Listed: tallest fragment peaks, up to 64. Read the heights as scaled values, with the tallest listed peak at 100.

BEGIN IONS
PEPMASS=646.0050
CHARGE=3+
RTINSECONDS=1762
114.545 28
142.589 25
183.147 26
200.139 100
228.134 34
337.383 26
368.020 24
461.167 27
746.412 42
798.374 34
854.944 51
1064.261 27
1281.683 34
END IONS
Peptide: NLCNPIEIIKDENGHVK (90%)
PTMs: none
Chemical formula: C83H138N24O27S
Precursor error: +2.5 ppm
Bonds covered: 4 of 16
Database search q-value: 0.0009
From protein: 4Fe-4S dicluster domain-containing protein (CPZ25_006590, A0A4P9C6H4)
Location: 379-395
Residues whose order the peaks leave open: N1-L2, C3-N4, P5-I6, E7-K10, D11-K17
Fragment ions: 200.139 is a2, 854.944 is y15^2, 746.412 is y13^2, 798.374 is y7, 1281.683 is y11, 228.134 is b2

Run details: The sample under study is from Eubacterium maltosivorans. Sample conditions: material: cells; medium: basal medium with 2.5 g/L peptone and 2.5 g/L yeast extract; treatment: carnitine; dose: 20 mM; time: late exponential phase. Cleavage enzyme: trypsin. Which instrument and fragmentation? Orbitrap Exploris 480 and HCD.